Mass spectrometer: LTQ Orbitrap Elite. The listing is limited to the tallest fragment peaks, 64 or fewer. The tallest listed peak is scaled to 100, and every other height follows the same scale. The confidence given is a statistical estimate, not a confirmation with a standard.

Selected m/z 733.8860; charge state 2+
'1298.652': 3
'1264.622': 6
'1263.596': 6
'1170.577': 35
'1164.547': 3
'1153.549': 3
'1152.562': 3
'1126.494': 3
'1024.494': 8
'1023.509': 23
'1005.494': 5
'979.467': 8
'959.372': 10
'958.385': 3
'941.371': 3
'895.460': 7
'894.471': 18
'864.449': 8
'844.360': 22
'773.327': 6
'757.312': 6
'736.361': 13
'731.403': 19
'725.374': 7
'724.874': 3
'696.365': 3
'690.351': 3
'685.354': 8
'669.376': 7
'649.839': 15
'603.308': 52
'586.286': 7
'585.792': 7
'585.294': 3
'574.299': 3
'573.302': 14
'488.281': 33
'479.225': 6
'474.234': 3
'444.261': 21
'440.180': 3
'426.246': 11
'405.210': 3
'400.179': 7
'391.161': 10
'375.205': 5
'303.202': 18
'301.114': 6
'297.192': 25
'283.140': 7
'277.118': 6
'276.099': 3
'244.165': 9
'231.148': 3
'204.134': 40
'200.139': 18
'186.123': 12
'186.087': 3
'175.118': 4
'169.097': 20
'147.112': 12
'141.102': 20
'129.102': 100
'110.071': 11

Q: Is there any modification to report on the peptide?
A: Yes, the peptide bears deamidation on N8.

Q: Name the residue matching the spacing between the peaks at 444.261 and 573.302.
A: Here the gap is 129.041, a match for glutamate (E) with its residue mass of 129.043.

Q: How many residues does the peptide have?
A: Its length is 13 residues.

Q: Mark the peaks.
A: 147.112 [y1]; 204.134 [y2]; 303.202 [y3]; 488.281 [y5]; 603.308 [y6]; 731.403 [y7]; 894.471 [y8]; 1023.509 [y9]; 1170.577 [y10]; 585.792 [y10++]; 649.839 [y11++]; 685.354 [y12++]; 169.097 [b2]; 297.192 [b3]; 444.261 [b4]; 573.302 [b5]; 736.361 [b6]; 129.102 [y1-H2O]; 186.123 [y2-H2O]; 586.286 [y6-NH3]; 1005.494 [y9-H2O]; 1152.562 [y10-H2O]; 1153.549 [y10-NH3]; 426.246 [b4-H2O]; 141.102 [a2]; 724.874 [parent-H2O++]; 725.374 [parent-NH3++]; 186.087 [internal-GQ]; 200.139 [internal-AK]; 277.118 [internal-FE]; 301.114 [internal-N(deam)GQ]; 400.179 [internal-N(deam)GQV]; 405.210 [internal-KFE]; 440.180 [internal-FEY]; 574.299 [b5 13C]; 895.460 [y8 13C]

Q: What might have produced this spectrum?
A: PAKFEYKN(deam)GQVGK
Estimated confidence: near certain, 99%
Lower-ranked matches: none